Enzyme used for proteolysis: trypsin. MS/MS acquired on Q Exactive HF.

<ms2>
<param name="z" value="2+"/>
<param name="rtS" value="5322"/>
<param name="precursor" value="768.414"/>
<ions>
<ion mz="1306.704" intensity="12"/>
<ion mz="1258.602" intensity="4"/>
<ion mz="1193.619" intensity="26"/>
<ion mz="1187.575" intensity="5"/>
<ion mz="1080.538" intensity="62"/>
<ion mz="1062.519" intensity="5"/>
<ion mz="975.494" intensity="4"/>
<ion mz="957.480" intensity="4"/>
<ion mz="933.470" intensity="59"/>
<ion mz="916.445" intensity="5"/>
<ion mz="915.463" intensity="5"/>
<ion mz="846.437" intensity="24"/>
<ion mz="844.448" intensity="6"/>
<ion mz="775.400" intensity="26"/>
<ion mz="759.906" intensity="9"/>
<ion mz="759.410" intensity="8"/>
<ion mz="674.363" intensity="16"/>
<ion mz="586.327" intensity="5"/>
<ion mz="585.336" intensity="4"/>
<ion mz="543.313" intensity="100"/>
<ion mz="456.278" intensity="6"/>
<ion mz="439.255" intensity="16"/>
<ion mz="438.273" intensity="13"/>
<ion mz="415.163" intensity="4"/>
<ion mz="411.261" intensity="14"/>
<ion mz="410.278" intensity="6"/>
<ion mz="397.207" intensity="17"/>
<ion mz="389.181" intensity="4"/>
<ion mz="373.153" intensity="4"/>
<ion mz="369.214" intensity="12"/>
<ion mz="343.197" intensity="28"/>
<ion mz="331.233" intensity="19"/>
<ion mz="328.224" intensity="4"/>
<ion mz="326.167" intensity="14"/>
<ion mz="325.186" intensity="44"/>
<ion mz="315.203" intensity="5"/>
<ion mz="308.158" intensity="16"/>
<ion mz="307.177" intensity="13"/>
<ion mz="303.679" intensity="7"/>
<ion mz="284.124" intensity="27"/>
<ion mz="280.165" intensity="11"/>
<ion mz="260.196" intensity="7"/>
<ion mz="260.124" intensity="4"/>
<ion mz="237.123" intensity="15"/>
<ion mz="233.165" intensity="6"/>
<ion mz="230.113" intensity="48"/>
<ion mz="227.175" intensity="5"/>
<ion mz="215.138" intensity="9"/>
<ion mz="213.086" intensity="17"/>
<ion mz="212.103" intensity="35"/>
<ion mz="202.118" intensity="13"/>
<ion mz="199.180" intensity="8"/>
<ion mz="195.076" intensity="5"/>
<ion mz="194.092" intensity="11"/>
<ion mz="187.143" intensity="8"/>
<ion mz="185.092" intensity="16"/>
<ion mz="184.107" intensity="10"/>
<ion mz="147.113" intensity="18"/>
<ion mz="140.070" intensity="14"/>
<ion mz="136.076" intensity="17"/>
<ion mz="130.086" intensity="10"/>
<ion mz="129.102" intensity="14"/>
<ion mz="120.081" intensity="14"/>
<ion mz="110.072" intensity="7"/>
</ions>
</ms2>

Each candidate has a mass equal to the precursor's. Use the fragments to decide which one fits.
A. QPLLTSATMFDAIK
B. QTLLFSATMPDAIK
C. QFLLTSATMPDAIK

B
b and y ion matches: 3 for A, 13 for B and 8 for C.

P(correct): 99%
Annotated peaks: imm. F = 120.081 | y1-18 = 129.102 | y1-17 = 130.086 | y1 = 147.113 | int. TL-28 = 187.143 | int. LL-28 = 199.180 | a2 = 202.118 | b2-18 = 212.103 | b2-17 = 213.086 | int. TL = 215.138 | int. LL = 227.175 | b2 = 230.113 | int. SAT = 260.124 | y2 = 260.196 | int. PDA = 284.124 | a3 = 315.203 | b3-18 = 325.186 | b3-17 = 326.167 | int. TLL = 328.224 | y3 = 331.233 | b3 = 343.197 | int. PDAI = 397.207 | int. MPDA = 415.163 | b4-18 = 438.273 | b4-17 = 439.255 | b4 = 456.278 | y5 = 543.313 | b5-18 = 585.336 | b5-17 = 586.327 | precursor-18(2+) = 759.410 | precursor-18(2+) 13C = 759.906 | y7 = 775.400 | b8-18 = 844.448 | y8 = 846.437 | y9-18 = 915.463 | y9-17 = 916.445 | y9 = 933.470 | b9-18 = 975.494 | y10-18 = 1062.519 | y10 = 1080.538 | b11-18 = 1187.575 | y11 = 1193.619 | b12-18 = 1258.602 | y12 = 1306.704